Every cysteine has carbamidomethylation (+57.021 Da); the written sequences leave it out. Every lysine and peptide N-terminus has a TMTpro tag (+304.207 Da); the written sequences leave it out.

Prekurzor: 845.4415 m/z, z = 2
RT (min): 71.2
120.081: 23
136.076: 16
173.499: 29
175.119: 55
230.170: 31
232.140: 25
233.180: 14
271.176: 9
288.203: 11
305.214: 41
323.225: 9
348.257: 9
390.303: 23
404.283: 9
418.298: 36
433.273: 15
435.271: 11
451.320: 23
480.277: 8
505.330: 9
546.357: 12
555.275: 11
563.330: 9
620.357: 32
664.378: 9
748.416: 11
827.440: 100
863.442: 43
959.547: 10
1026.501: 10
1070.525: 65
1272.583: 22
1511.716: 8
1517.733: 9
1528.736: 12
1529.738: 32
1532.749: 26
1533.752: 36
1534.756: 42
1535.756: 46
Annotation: {"175.119": "y1", "288.203": "y2", "435.271": "y3", "563.330": "y4", "664.378": "y5", "827.440": "y6", "1070.525": "y8", "1272.583": "y10", "418.298": "b1", "505.330": "b2", "620.357": "b3", "748.416": "b4", "863.442": "b5", "1026.501": "b6", "271.176": "y2-NH3", "390.303": "a1", "120.081": "imm F", "136.076": "imm Y", "305.214": "tag ion"}
Proposed peptide: LSDQDYTQFIR
Confidence in the match: near certain
Elemental formula: C69[13C]7H117N17[15N]2O24
Precursor mass error: -0.6 ppm
Intensity explained: 56%
Cleavages seen: 10 of 10
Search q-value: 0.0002
Protein's organism: Rattus norvegicus

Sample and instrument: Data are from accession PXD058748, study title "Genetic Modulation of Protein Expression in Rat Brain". This one is from Rattus norvegicus. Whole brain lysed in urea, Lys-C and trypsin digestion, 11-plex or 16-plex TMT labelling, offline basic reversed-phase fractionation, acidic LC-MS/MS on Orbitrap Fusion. Sample conditions: material: whole brain. Digest: trypsin. MS instrument: Orbitrap Fusion | fragmentation: HCD.